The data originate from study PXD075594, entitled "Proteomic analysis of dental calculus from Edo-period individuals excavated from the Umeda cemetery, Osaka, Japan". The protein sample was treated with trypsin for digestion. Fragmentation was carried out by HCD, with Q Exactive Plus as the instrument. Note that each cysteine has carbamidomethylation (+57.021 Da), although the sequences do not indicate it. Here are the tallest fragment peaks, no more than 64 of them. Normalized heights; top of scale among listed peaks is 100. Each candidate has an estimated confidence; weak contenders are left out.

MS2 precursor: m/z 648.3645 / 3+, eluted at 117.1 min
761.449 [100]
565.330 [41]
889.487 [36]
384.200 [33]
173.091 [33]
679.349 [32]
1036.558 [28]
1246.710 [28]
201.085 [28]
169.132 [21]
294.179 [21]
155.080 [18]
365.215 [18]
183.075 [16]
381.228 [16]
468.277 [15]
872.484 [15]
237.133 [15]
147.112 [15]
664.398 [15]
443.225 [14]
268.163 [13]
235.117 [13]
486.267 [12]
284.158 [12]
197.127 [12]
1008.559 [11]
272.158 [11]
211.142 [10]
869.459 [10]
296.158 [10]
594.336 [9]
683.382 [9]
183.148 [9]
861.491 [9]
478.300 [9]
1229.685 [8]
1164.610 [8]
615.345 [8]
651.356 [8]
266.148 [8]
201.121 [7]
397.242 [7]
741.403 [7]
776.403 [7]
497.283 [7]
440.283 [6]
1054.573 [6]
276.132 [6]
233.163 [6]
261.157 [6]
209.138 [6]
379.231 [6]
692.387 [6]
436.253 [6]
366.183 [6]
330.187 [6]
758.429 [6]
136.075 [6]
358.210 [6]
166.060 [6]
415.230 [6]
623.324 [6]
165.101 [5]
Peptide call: EAIFVHPLFQPVSLAFK
P(correct): 99%
Modified residues: none
Formula: C96H143N21O22
Theoretical neutral mass: 1942.0717 Da
Mass error: +0.0 ppm
Cleavages seen: 10 of 16
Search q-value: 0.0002
Order not fixed by the main ion series: E1-A2, I3-V5, P7-Q10
Fragment annotation: 147.112 = y1, 294.179 = y2, 365.215 = y3, 478.300 = y4, 565.330 = y5, 664.398 = y6, 761.449 = y7, 381.228 = y7^2+, 1246.710 = y11, 692.387 = y12^2+, 201.085 = b2, 872.484 = y8-17, 436.253 = y8-18^2+, 1229.685 = y11-17, 615.345 = y11-17^2+, 683.382 = y12-18^2+, 183.075 = b2-18, 296.158 = b3-18, 443.225 = b4-18, 679.349 = b6-18, 776.403 = b7-18, 889.487 = b8-18, 1036.558 = b9-18, 1164.610 = b10-18, 173.091 = a2, 169.132 = internal PV-28, 183.148 = internal PL-28, 197.127 = internal PV, 201.121 = internal SL, 209.138 = internal VH-28, 211.142 = internal PL, 233.163 = internal IF-28, 235.117 = internal HP, 237.133 = internal VH, 261.157 = internal IF, 266.148 = internal PVS-18, 272.158 = internal SLA, 276.132 = internal FQ, 284.158 = internal PVS, 358.210 = internal PLF, 384.200 = internal FVH, 397.242 = internal PVSL, 468.277 = internal PVSLA, 486.267 = internal PLFQ, 497.283 = internal IFVH